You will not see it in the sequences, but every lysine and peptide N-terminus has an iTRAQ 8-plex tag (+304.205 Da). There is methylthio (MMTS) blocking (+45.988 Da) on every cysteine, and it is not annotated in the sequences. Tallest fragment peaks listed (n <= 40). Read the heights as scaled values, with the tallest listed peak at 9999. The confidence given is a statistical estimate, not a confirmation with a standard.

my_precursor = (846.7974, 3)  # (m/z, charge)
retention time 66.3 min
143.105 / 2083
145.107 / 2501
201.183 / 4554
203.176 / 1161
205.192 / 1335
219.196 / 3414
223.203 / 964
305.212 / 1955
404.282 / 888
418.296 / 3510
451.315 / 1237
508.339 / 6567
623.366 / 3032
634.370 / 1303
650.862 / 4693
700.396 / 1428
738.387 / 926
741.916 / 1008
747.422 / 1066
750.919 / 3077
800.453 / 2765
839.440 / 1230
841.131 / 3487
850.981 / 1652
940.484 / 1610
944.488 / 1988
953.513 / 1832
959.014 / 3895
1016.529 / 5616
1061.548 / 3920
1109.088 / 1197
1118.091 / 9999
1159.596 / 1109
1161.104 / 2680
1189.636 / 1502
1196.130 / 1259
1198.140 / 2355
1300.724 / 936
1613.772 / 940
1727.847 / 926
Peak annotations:
305.21 tag ion
418.30 b_1
451.32 y_1
508.34 y_2
634.37 b_3
650.86 b_9++
700.40 b_10++
741.92 b_11-H2O++
750.92 b_11++
800.45 b_12++
841.13 precursor-NH3+++
850.98 b_13++
959.01 b_15++
1300.72 b_9
Possible sequences:
1) ISEIRPGQDVTVTTDNGK (confidence 90%)
Elemental formula: C94[13C]14H184N30[15N]2O37; Theoretical neutral mass: 2537.3911 Da; Mass error: -8.1 ppm; Intensity explained: 38%; Cleavages seen: 10 of 17; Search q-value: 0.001; Measured neutral mass: 2537.370 Da; Stretches of unproven order: S2-E3, I4-D9, T14-D15

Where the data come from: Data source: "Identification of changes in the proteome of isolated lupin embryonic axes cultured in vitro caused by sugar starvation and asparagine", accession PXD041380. The study covers Lupinus albus and Lupinus mutabilis. Sample conditions: material: embryonic axes; time: 96 h in vitro culture; medium: Heller medium. Protein cleavage by trypsin. The instrument was Q Exactive.